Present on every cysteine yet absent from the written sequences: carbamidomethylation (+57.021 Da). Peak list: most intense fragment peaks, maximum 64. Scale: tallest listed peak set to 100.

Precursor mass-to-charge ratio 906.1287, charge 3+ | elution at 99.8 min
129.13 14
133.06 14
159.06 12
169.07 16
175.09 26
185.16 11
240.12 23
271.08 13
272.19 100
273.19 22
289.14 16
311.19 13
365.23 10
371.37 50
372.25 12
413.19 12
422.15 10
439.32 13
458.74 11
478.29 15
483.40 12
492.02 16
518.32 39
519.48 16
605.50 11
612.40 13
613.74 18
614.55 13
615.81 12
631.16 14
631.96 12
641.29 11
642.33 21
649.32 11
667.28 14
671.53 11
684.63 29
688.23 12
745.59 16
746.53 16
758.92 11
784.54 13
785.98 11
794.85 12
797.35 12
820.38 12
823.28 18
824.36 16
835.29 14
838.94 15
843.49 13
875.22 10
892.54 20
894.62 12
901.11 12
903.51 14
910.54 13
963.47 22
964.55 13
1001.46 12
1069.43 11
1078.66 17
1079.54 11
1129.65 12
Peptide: GAVHIYSLCQPAAAQADAFNIFVPR [99%]
Formula: C123H186N34O34S; Calculated mass: 2715.3591 Da; Precursor error: +1.9 ppm; Matched intensity: 42%; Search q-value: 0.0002; Precursor neutral mass: 2715.364 Da; Stretches of unproven order: G1-A2, V3-H4, S7-C9, P11-A12, A13-Q15, N20-I21
Peaks accounted for:
129.13 14 b2
133.06 14 ?
159.06 12 ?
169.07 16 ?
175.09 26 y1
185.16 11 ?
240.12 23 ?
271.08 13 ?
272.19 100 y2
273.19 22 ?
289.14 16 ?
311.19 13 ?
365.23 10 b4
371.37 50 y3
372.25 12 y3 M+1
413.19 12 ?
422.15 10 ?
439.32 13 ?
458.74 11 ?
478.29 15 b5
483.40 12 ?
492.02 16 ?
518.32 39 y4
519.48 16 y4 M+1
605.50 11 ?
612.40 13 ?
613.74 18 ?
614.55 13 ?
615.81 12 ?
631.16 14 ?
631.96 12 ?
641.29 11 b6
642.33 21 ?
649.32 11 b12^2
667.28 14 ?
671.53 11 ?
684.63 29 ?
688.23 12 ?
745.59 16 y6
746.53 16 ?
758.92 11 ?
784.54 13 b15^2
785.98 11 ?
794.85 12 ?
797.35 12 ?
820.38 12 ?
823.28 18 ?
824.36 16 ?
835.29 14 ?
838.94 15 ?
843.49 13 ?
875.22 10 ?
892.54 20 y7
894.62 12 ?
901.11 12 ?
903.51 14 ?
910.54 13 ?
963.47 22 y8
964.55 13 y8 M+1
1001.46 12 b9
1069.43 11 ?
1078.66 17 y9
1079.54 11 y9 M+1
1129.65 12 b10

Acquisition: Organisms in this study: Rhizobium sp. Leaf68 and Sphingomonas sp. Leaf257. Digestion of the proteins employed trypsin. The mass spectrometer used was Orbitrap Fusion, with HCD as the fragmentation method. Fragment masses are of low resolution, good to about 0.5 m/z.